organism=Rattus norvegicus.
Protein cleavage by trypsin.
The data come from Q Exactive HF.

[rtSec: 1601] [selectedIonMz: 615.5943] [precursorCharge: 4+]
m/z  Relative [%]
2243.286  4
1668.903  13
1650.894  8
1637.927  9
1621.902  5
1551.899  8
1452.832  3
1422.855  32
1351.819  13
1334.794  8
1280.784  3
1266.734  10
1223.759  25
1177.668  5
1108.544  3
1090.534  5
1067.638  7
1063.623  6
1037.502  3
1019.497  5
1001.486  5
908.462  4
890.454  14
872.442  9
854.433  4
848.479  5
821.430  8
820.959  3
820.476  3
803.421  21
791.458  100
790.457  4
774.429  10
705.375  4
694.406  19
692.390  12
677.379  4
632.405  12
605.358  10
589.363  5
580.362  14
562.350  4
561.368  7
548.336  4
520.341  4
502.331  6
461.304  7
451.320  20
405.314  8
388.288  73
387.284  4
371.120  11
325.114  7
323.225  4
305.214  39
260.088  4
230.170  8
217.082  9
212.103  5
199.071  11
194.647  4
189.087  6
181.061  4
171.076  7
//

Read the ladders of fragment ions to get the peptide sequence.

With a charge of 4+, the precursor at m/z 615.5943 amounts to 2458.348 Da as a neutral molecule.

Take water plus a proton (19.018) as the start and read the y series from the C-terminus:
y1 451.320: +432.302 = K(+304.21)
y2 580.362: +129.042 = E
y3 694.406: +114.044 = N
y4 791.458: +97.052 = P
y5 1223.759: +432.301 = K(+304.21)
y6 1351.819: +128.060 = Q
y7 1422.855: +71.036 = A
y8 1551.899: +129.044 = E
y 2243.286: +691.387 = a gap (residues unknown)
Intact peptide (MH+) less the final y ion: 216.07 = possibly D + T, or E + S

b series, N-terminal residue first, counted from a proton (1.007):
b2 217.082: +216.075 = possibly D + T, or E + S
b 821.430: +604.348 = a gap (residues unknown)
b 908.462: +87.032 = S
b 1037.502: +129.040 = E
b 1108.544: +71.042 = A
b 1668.903: +560.359 = possibly K(+304.21) + Q

These steps get as far as [gap 216.075][gap 604.348]SEAQK(tmtpro)PNEK(tmtpro), leaving the gaps open.

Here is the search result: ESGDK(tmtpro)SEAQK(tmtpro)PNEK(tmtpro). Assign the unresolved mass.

216.075 = ES (calculated 216.075)
604.348 = GDK(tmtpro) (calculated 604.351)
The peptide's calculated mass is 2458.349 Da.

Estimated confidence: 99%
Matched peaks: 451.320 = y1 | 580.362 = y2 | 694.406 = y3 | 791.458 = y4 | 1223.759 = y5 | 1351.819 = y6 | 1422.855 = y7 | 1551.899 = y8 | 2243.286 = y12 | 217.082 = b2 | 821.430 = b5 | 908.462 = b6 | 1037.502 = b7 | 1108.544 = b8 | 1668.903 = b10 | 562.350 = y2-18 | 677.379 = y3-17 | 774.429 = y4-17 | 1334.794 = y6-17 | 1621.902 = y9-17 | 199.071 = b2-18 | 371.120 = b4-18 | 803.421 = b5-18 | 890.454 = b6-18 | 1019.497 = b7-18 | 1090.534 = b8-18 | 1650.894 = b10-18 | 189.087 = a2 | 212.103 = int(PN) | 260.088 = int(SGD) | 502.331 = int(K(tmtpro)S-18) | 520.341 = int(K(tmtpro)S) | 548.336 = int(DK(tmtpro)) | 561.368 = int(QK(tmtpro)) | 605.358 = int(GDK(tmtpro)) | 632.405 = int(AQK(tmtpro)) | 692.390 = int(SGDK(tmtpro)) | 305.214 = intact tag